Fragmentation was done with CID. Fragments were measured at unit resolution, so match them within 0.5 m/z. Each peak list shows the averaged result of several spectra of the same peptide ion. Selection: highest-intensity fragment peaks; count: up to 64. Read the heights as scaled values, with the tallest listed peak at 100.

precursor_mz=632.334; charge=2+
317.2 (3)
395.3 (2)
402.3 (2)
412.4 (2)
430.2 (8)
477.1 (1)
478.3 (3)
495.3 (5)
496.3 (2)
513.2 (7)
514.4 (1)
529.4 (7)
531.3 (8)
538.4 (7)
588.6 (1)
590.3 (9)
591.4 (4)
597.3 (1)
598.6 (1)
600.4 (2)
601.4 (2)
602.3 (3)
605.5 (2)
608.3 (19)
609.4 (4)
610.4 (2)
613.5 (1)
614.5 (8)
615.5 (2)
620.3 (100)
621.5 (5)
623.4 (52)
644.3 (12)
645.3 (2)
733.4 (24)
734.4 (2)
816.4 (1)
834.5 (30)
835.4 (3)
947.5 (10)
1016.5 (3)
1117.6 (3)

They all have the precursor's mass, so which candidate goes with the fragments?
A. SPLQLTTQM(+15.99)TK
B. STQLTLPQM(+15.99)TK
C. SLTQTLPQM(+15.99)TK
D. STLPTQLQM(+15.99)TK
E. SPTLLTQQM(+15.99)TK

Answer: B

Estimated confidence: 99%
Explained peaks: 317.2 b3, 395.3 y3, 430.2 b4, 513.2 b5-H2O, 529.4 y9-H2O++, 531.3 b5, 538.4 y9++, 602.3 y5-H2O, 620.3 y5, 623.4 parent-H2O++, 644.3 b6, 645.3 b6 iso1, 733.4 y6, 734.4 y6 iso1, 816.4 y7-H2O, 834.5 y7, 835.4 y7 iso1, 947.5 y8, 1016.5 b9, 1117.6 b10